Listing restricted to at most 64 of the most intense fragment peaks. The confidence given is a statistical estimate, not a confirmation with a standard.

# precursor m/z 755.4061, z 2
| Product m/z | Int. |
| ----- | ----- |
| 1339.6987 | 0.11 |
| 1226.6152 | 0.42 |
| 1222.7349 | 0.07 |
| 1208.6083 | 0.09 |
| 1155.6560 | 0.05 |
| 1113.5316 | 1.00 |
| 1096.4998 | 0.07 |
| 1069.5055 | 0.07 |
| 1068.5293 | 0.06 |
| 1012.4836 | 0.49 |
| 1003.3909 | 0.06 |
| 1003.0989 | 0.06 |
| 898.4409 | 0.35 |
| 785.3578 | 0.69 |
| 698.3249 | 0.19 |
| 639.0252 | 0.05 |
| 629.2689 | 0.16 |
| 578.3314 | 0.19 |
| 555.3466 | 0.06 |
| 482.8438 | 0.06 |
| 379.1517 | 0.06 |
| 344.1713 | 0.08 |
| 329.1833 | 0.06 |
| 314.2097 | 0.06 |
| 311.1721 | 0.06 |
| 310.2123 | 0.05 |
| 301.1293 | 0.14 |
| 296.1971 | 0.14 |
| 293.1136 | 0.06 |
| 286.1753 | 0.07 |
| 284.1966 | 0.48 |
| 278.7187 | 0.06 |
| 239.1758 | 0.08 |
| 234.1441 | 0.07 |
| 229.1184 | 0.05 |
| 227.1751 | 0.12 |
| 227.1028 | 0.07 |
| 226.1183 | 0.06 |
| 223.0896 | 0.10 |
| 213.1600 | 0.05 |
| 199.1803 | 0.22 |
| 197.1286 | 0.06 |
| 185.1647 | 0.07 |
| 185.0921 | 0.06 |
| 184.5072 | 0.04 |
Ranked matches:
1. AVLLTNISSSYWR (0.99)
Elemental formula: C69H108N18O20 | Calculated monoisotopic mass: 1508.7987 Da | Cleavages seen: 7 of 12 | From protein: Threonine--tRNA ligase (thrS, Q8KAN0) | Protein positions: 205-217 | Taxon: Chlorobaculum tepidum | Precursor neutral mass: 1508.798 Da | Residues whose order the peaks leave open: A1-V2, S9-R13
Annotated peaks: 1113.5316 (y9); 785.3578 (y6); 1012.4836 (y8); 284.1966 (b3); 1226.6152 (y10); 898.4409 (y7); 199.1803 (internal-LL-CO); 698.3249 (y5); 227.1751 (internal-LL); 1339.6987 (y11); 1208.6083 (y10-H2O); 344.1713 (y2-NH3); 1096.4998 (y9-NH3); 185.1647 (internal-VL-CO); 311.1721 (internal-LTN-H2O); 329.1833 (internal-LTN); 213.1600 (internal-VL)

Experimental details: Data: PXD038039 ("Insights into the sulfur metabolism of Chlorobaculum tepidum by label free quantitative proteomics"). Sampled organism(s): Chlorobaculum tepidum TLS. Recorded for this sample: material: whole cell lysate; time: 40 hours post incubation. The protein sample was treated with trypsin for digestion. The data were collected using HCD fragmentation.